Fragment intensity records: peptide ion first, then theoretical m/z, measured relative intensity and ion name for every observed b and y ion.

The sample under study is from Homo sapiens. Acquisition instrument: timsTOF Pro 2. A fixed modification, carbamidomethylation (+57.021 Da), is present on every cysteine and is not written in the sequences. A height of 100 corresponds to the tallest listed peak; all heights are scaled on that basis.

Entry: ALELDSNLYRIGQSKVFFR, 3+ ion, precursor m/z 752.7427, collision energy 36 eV
mz: 314.171, int: 31 [b3]
mz: 322.187, int: 25 [y2]
mz: 427.255, int: 27 [b4]
mz: 469.256, int: 13 [y3]
mz: 568.324, int: 25 [y4]
mz: 588.306, int: 16 [b10^2+]
mz: 619.362, int: 52 [y10^2+]
mz: 629.314, int: 22 [b6]
mz: 696.419, int: 6 [y5]
mz: 700.893, int: 13 [y11^2+]
mz: 757.436, int: 16 [y12^2+]
mz: 783.451, int: 31 [y6]
mz: 814.457, int: 14 [y13^2+]
mz: 857.973, int: 32 [y14^2+]
mz: 894.486, int: 21 [b16^2+]
mz: 915.487, int: 35 [y15^2+]
mz: 968.531, int: 39 [y8]
mz: 972.029, int: 100 [y16^2+]
mz: 1036.550, int: 26 [y17^2+]
mz: 1041.555, int: 14 [b18^2+]
mz: 1081.615, int: 23 [y9]
mz: 1093.092, int: 38 [y18^2+]
mz: 1345.711, int: 11 [b12]

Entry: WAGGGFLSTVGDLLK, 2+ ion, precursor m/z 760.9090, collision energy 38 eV
mz: 258.124, int: 13 [b2]
mz: 260.197, int: 21 [y2]
mz: 315.145, int: 17 [b3]
mz: 372.167, int: 13 [b4]
mz: 373.281, int: 34 [y3]
mz: 429.188, int: 20 [b5]
mz: 488.308, int: 26 [y4]
mz: 545.329, int: 77 [y5]
mz: 576.257, int: 36 [b6]
mz: 644.398, int: 46 [y6]
mz: 689.341, int: 33 [b7]
mz: 745.445, int: 35 [y7]
mz: 832.477, int: 100 [y8]
mz: 945.562, int: 41 [y9]
mz: 1092.630, int: 48 [y10]
mz: 1148.537, int: 20 [b12]
mz: 1149.651, int: 24 [y11]
mz: 1206.673, int: 26 [y12]
mz: 1263.694, int: 96 [y13]
mz: 1334.731, int: 28 [y14]

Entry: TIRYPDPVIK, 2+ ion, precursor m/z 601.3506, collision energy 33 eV
mz: 260.197, int: 46 [y2]
mz: 359.265, int: 44 [y3]
mz: 371.240, int: 20 [b3]
mz: 456.318, int: 100 [y4]
mz: 534.303, int: 23 [b4]
mz: 571.345, int: 92 [y5]
mz: 668.398, int: 23 [y6]
mz: 746.383, int: 56 [b6]
mz: 831.461, int: 32 [y7]
mz: 843.436, int: 8 [b7]
mz: 942.504, int: 20 [b8]
mz: 1055.588, int: 30 [b9]

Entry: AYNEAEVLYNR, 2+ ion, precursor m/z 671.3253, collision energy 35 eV
mz: 289.162, int: 11 [y2]
mz: 349.151, int: 37 [b3]
mz: 452.225, int: 43 [y3]
mz: 478.193, int: 36 [b4]
mz: 549.230, int: 100 [b5]
mz: 565.309, int: 38 [y4]
mz: 664.378, int: 56 [y5]
mz: 793.420, int: 47 [y6]
mz: 864.457, int: 34 [y7]
mz: 993.500, int: 29 [y8]
mz: 1107.543, int: 45 [y9]

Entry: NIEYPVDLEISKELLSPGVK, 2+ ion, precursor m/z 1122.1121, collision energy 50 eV
mz: 228.134, int: 47 [b2]
mz: 357.177, int: 100 [b3]
mz: 520.240, int: 20 [b4]
mz: 1299.752, int: 87 [y12]
mz: 1412.836, int: 20 [y13]

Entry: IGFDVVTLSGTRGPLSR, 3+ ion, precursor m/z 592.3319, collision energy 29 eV
mz: 465.759, int: 67 [y9^2+]
mz: 472.288, int: 70 [y4]
mz: 522.301, int: 84 [y10^2+]
mz: 529.309, int: 39 [y5]
mz: 572.825, int: 100 [y11^2+]
mz: 622.359, int: 93 [y12^2+]
mz: 671.894, int: 80 [y13^2+]
mz: 729.407, int: 87 [y14^2+]
mz: 802.941, int: 83 [y15^2+]
mz: 831.452, int: 64 [y16^2+]

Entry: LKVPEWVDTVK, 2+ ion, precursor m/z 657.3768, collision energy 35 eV
mz: 242.186, int: 14 [b2]
mz: 341.255, int: 66 [b3]
mz: 462.256, int: 19 [y4]
mz: 561.324, int: 6 [y5]
mz: 747.404, int: 29 [y6]
mz: 876.446, int: 16 [y7]
mz: 973.499, int: 100 [y8]
mz: 1072.567, int: 20 [y9]

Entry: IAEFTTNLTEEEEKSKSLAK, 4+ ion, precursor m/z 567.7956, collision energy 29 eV
mz: 314.171, int: 9 [b3]
mz: 418.266, int: 57 [y4]
mz: 445.769, int: 9 [y8^2+]
mz: 461.239, int: 21 [b4]
mz: 510.290, int: 47 [y9^2+]
mz: 546.361, int: 25 [y5]
mz: 562.287, int: 10 [b5]
mz: 574.812, int: 81 [y10^2+]
mz: 633.393, int: 30 [y6]
mz: 639.333, int: 52 [y11^2+]
mz: 689.857, int: 42 [y12^2+]
mz: 746.399, int: 56 [y13^2+]
mz: 761.488, int: 72 [y7]
mz: 777.378, int: 13 [b7]
mz: 803.420, int: 100 [y14^2+]
mz: 890.531, int: 31 [y8]
mz: 904.468, int: 25 [y16^2+]
mz: 978.002, int: 23 [y17^2+]
mz: 1019.573, int: 11 [y9]
mz: 1042.523, int: 10 [y18^2+]
mz: 1148.616, int: 23 [y10]

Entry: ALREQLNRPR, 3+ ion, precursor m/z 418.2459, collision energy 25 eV
mz: 272.172, int: 75 [y2]
mz: 299.669, int: 62 [b5^2+]
mz: 328.204, int: 58 [y5^2+]
mz: 341.230, int: 37 [b3]
mz: 392.233, int: 43 [y6^2+]
mz: 413.233, int: 62 [b7^2+]
mz: 456.754, int: 100 [y7^2+]
mz: 470.272, int: 12 [b4]
mz: 491.283, int: 58 [b8^2+]
mz: 539.809, int: 58 [b9^2+]
mz: 542.316, int: 47 [y4]
mz: 598.331, int: 32 [b5]
mz: 655.400, int: 33 [y5]
mz: 783.458, int: 32 [y6]
mz: 825.458, int: 26 [b7]

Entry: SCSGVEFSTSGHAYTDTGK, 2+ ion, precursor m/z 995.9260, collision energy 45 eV
mz: 305.182, int: 94 [y3]
mz: 335.102, int: 100 [b3]
mz: 392.123, int: 78 [b4]
mz: 420.209, int: 48 [y4]
mz: 491.192, int: 94 [b5]
mz: 521.257, int: 39 [y5]
mz: 620.234, int: 52 [b6]
mz: 684.320, int: 54 [y6]
mz: 755.357, int: 44 [y7]
mz: 767.303, int: 19 [b7]
mz: 854.335, int: 50 [b8]
mz: 892.416, int: 67 [y8]
mz: 949.437, int: 54 [y9]
mz: 955.383, int: 39 [b9]
mz: 1036.469, int: 74 [y10]
mz: 1137.517, int: 72 [y11]
mz: 1224.549, int: 85 [y12]
mz: 1236.495, int: 43 [b12]
mz: 1307.532, int: 20 [b13]
mz: 1371.618, int: 24 [y13]
mz: 1470.595, int: 20 [b14]
mz: 1500.660, int: 22 [y14]
mz: 1656.750, int: 19 [y16]
mz: 1686.670, int: 78 [b16]

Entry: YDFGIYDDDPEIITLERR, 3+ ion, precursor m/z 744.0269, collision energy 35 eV
mz: 279.098, int: 31 [b2]
mz: 426.166, int: 23 [b3]
mz: 483.187, int: 58 [b4]
mz: 563.833, int: 100 [y9^2+]
mz: 596.271, int: 37 [b5]
mz: 621.346, int: 26 [y10^2+]
mz: 678.859, int: 10 [y11^2+]
mz: 736.373, int: 71 [y12^2+]
mz: 787.478, int: 24 [y6]
mz: 817.905, int: 64 [y13^2+]
mz: 874.447, int: 11 [y14^2+]
mz: 902.957, int: 61 [y15^2+]
mz: 976.492, int: 40 [y16^2+]
mz: 1034.005, int: 26 [y17^2+]